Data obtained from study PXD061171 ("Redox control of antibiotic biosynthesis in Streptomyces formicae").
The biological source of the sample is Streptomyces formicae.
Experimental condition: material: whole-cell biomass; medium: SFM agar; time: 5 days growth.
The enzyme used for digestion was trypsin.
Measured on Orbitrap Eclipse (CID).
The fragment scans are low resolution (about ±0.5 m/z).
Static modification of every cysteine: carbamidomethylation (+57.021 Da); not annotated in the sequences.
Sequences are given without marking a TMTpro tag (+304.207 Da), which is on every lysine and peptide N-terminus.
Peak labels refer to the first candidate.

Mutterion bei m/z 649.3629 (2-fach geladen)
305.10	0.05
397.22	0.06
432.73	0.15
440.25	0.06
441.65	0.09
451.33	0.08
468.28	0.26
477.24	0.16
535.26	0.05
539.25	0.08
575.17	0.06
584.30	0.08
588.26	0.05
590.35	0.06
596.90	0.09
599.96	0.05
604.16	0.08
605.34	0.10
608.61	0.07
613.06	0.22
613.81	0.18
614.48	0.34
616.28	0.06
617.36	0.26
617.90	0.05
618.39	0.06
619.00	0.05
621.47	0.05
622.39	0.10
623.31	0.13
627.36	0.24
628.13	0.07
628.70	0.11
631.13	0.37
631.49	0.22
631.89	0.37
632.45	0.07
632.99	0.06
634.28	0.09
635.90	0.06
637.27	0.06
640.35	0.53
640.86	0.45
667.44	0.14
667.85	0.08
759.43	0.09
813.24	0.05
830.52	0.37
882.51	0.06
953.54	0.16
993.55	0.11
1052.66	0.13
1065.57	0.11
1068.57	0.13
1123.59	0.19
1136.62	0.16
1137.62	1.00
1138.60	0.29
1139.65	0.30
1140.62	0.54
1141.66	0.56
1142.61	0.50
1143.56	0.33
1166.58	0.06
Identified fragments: 588.26 -> y6; 759.43 -> y8 +NG; 830.52 -> y9 +A; 468.28 -> b1 +Y; 539.25 -> b2 +A; 882.51 -> b6; 953.54 -> b7 +A; 1052.66 -> b8 +V; 1123.59 -> b9 +A; 627.36 -> y7-H2O; 440.25 -> a1; 640.35 -> prec-H2O++
Rank 1: YANGTAAVAR
ID confidence: very strong
Runners-up: nothing close
PTMs: only the fixed ones
Chemical formula: C50[13C]7H93N15[15N]2O17
Mass error: +0.1 ppm
Share of listed intensity explained: 20%
Backbone bonds with an ion: 7 of 9
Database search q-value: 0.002
Source protein: Phosphoglycerate kinase (pgk, A0A291Q5S5)
Protein positions: 337-346
Species: Streptomyces formicae
Precursor neutral mass: 1296.711 Da